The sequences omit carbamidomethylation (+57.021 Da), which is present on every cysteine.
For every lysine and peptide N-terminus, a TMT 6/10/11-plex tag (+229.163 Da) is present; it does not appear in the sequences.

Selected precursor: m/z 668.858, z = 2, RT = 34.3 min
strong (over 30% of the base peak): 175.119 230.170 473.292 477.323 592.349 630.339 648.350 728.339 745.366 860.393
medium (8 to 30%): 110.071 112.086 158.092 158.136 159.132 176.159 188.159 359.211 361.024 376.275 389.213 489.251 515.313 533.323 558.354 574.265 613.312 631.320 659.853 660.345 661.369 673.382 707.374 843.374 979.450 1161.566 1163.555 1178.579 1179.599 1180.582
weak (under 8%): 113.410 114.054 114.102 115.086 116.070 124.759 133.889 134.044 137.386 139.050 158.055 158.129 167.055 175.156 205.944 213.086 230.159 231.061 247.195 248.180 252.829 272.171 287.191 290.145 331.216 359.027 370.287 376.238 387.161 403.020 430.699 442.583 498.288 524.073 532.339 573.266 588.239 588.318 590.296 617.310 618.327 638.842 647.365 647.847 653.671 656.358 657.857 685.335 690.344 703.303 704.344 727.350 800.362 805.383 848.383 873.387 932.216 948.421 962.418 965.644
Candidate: ERDN(deam)DTK (confidence 99%)
Formula: C49[13C]8H95N13[15N]2O21 | From protein: Mediator of DNA damage checkpoint protein 1 (MDC1, Q14676) | Protein positions: 267-273 | Neutral mass: 1335.701 Da | Order not shown by the fragments: none
Peak labels:
112.086	R-NH3 immonium
230.170	whole tag
331.216	a1
359.211	b1
376.275	y1
387.161	int RDN(deam)
430.699	b5 2+
477.323	y2
498.288	b2-NH3
515.313	b2
592.349	y3
613.312	b3-NH3
630.339	b3
659.853	prec-H2O 2+
660.345	prec-NH3 2+
690.344	y4-NH3
707.374	y4
727.350	b4-H2O
728.339	b4-NH3
745.366	b4
805.383	y5-NH3
843.374	b5-NH3
860.393	b5

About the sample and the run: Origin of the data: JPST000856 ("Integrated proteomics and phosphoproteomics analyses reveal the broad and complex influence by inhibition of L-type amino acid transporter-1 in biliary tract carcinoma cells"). Organism of origin: Homo sapiens. Sample conditions: strain: KKU-213; material: biliary tract cancer cells; extract: whole proteome. The sample was digested using trypsin. Acquisition instrument: Q Exactive.